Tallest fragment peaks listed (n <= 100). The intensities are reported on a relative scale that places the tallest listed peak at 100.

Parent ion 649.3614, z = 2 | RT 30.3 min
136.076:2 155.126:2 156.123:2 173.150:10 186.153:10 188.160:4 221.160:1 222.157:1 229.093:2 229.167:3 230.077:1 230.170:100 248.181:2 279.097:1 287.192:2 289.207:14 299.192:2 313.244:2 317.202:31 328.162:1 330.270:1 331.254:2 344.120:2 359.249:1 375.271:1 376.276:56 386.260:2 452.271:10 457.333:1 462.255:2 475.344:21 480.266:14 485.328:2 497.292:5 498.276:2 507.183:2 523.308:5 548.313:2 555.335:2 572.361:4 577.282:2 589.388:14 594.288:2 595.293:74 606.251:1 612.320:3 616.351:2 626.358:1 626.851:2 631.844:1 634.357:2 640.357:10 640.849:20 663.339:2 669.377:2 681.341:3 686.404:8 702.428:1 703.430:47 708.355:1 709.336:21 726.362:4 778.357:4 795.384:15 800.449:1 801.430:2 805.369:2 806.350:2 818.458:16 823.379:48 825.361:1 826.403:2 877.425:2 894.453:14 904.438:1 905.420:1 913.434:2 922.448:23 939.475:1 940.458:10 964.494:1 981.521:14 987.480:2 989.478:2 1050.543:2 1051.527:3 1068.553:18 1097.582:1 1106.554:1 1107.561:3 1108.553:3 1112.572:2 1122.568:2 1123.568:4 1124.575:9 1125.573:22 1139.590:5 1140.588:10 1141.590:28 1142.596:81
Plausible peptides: {"(+229.16)-SYDNNVK(+229.16)": "99%"}
Modifications: a TMT 6/10/11-plex tag on the N-terminus and a TMT 6/10/11-plex tag on K7 | Elemental formula: C51[13C]8H94N12[15N]2O18 | Matched intensity: 66% | Measured neutral mass: 1296.708 Da | Residues whose order the peaks leave open: none
Interpreted peaks: tag ion (230.170), b3 (595.293), y1 (376.276), b5 (823.379), y4 (703.430), b1 (317.202), b6 (922.448), b4 (709.336), y2 (475.344), parent-NH3 2+ (640.849), y5 (818.458), a5 (795.384), a6 (894.453), y3 (589.388), y6 (981.521), b2 (480.266), a1 (289.207), a2 (452.271), parent-H2O 2+ (640.357), y4-NH3 (686.404), y3-NH3 (572.361), a4 (681.341), y5-NH3 (801.430), int. NN (229.093), b5-NH3 (806.350), imm Y (136.076), b2-H2O (462.255), b5-H2O (805.369), int. DNN (344.120), b3-H2O (577.282), int. YDNN (507.183), y6-NH3 (964.494), int. DN (230.077), b6-H2O (904.438), y1-NH3 (359.249), y5-H2O (800.449), int. YD (279.097), b6-NH3 (905.420), int. NNV (328.162), y2-H2O (457.333)

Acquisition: The biological source of the sample is Drosophila melanogaster. Sample conditions: run type: fraction series; strain: w1118; material: thorax (skeletal muscle), male; mixed conditions: age 1 week and 8 weeks; fraction: 12. The protein sample was treated with trypsin for digestion. Recorded with HCD fragmentation (instrument: Orbitrap Fusion).